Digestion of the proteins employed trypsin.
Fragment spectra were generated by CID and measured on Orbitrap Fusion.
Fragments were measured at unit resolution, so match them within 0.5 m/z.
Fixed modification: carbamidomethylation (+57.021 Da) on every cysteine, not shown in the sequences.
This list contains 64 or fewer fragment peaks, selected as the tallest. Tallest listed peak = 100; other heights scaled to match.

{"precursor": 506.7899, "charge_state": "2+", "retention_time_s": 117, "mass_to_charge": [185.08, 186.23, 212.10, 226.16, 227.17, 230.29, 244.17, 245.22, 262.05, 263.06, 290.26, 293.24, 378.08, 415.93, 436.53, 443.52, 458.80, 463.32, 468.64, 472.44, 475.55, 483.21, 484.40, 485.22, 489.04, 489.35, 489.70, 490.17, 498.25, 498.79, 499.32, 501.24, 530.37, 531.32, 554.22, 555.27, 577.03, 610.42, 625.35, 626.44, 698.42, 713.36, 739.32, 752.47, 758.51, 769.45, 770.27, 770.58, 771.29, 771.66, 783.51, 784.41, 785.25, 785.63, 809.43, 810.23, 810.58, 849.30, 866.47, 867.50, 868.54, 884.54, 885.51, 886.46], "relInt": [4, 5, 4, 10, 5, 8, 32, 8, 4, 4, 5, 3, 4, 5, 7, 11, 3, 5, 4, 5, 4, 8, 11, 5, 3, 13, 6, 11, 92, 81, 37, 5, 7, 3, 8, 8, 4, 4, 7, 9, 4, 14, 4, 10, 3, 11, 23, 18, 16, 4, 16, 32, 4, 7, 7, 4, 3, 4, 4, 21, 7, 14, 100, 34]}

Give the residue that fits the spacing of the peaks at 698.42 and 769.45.
The difference is 71.03, which corresponds to alanine (A), residue mass 71.04.

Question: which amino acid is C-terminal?
Lysine [K].

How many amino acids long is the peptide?
Its length is 11 residues.

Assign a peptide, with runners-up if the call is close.
KTASAAPAAPK (firm, 99%)

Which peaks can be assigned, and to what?
498.25 [p-18^2+], 244.17 [y2], 867.50 [y10-17], 783.51 [y9], 884.54 [y10], 769.45 [b9], 226.16 [y2-18], 752.47 [b9-17], 230.29 [b2 or b5^2+], 868.54 [y10-17 M+1], 625.35 [y7], 530.37 [b6], 212.10 [b2-18], 698.42 [b8], 610.42 [b7-17]

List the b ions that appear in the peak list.
b6, b8 and b9.

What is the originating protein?
Uncharacterized protein (AB1Y20_013992, A0AB34IHB8), residues 41 to 51.

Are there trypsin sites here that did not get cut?
1 altogether: after K1.

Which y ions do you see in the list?
y2, y7, y9 and y10.